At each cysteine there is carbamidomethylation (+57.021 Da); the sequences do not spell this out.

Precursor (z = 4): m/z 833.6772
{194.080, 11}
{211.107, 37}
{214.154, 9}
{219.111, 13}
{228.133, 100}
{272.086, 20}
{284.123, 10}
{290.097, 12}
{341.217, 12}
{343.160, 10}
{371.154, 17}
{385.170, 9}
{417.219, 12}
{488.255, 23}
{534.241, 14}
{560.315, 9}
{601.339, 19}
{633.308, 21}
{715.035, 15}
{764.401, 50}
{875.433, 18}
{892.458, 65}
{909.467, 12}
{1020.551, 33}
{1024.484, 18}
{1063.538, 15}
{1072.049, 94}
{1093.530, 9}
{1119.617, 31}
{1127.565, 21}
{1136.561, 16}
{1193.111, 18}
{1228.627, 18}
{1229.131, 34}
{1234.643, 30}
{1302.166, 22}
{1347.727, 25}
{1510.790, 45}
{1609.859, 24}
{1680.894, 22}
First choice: VQLSDSVFAIEPNNHAVYLDVKQYLANQR
Confidence: 0.99
Molecular formula: C149H231N41O46 | Precursor error: -6.0 ppm | Intensity explained: 89% | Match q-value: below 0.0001 | Precursor neutral mass: 3330.680 Da
Matched peaks: b2-NH3 at 211.107, int. FA at 219.111, b2 at 228.133, int. SDS-H2O at 272.086, int. SDS at 290.097, b3 at 341.217, y3 at 417.219, y4 at 488.255, int. PNNHA at 534.241, y9^2 at 560.315, y5 at 601.339, int. PNNHAV at 633.308, y18^3 at 715.035, y6 at 764.401, y7-NH3 at 875.433, y7 at 892.458, y8 at 1020.551, y18-NH3^2 at 1063.538, y18^2 at 1072.049, y9 at 1119.617, y19-H2O^2 at 1127.565, y19^2 at 1136.561, y20^2 at 1193.111, y21^2 at 1228.627, y21^2 iso1 at 1229.131, y10 at 1234.643, y22^2 at 1302.166, y11 at 1347.727, y12 at 1510.790, y13 at 1609.859, y14 at 1680.894

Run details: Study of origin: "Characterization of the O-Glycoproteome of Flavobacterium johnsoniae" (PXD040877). The sample material stems from Flavobacterium johnsoniae UW101. Recorded for this sample: strain: UW101; material: soluble fraction; extract: SDS-PAGE gel bands, trypsin digest. Digestion enzyme: trypsin. MS instrument: Orbitrap Fusion Lumos.